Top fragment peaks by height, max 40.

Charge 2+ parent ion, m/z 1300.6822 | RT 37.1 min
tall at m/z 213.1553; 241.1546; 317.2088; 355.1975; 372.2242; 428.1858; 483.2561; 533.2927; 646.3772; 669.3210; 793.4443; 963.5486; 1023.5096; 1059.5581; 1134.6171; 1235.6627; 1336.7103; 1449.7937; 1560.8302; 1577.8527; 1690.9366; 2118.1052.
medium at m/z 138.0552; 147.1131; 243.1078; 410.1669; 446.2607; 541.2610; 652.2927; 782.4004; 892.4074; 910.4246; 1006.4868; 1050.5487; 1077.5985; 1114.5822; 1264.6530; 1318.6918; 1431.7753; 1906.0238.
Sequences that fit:
1. [Delta:H(2)C(2)]-TLNQPDSQLQLTTGNGLFLSEGLK [0.55]
Labelled peaks: y13 (1336.71), y14 (1449.79), y12 (1235.66), y11 (1134.62), y5 (533.29), b4 (483.26), b2 (241.15), y15 (1577.85), y7 (793.44), b3 (355.20), y20++ (1059.56), y16 (1690.94), y20 (2118.11), y6 (646.38), y9 (963.55), y15-NH3 (1560.83), internal PDSQLQ (669.32), b9 (1023.51), internal PDSQL (541.26), internal NQ (243.11), y10 (1077.60), y21-H2O++ (1114.58), y20-H2O++ (1050.55), y4 (446.26), b8-H2O (892.41), b8 (910.42), y18 (1906.02), b9-NH3 (1006.49), y13-H2O (1318.69), y14-H2O (1431.78), b11 (1264.65), y1 (147.11)

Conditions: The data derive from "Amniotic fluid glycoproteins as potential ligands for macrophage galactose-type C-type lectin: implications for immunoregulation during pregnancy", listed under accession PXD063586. The biological source of the sample is Homo sapiens. The study tests whether human amniotic fluid glycoproteins bind the macrophage galactose-type C-type lectin (MGL, CLEC10A), a possible immunoregulatory route during pregnancy. Amniotic fluid proteins were isolated by MGL pull-down and by the GalNAc-binding lectins WFL and VVL, and identified by LC-MS/MS. MGL-isolated proteins were also separated by gel into fractions. Recorded for this sample: material: amniotic fluid. The proteins underwent trypsin digestion. The instrument in this experiment was Orbitrap Exploris 480.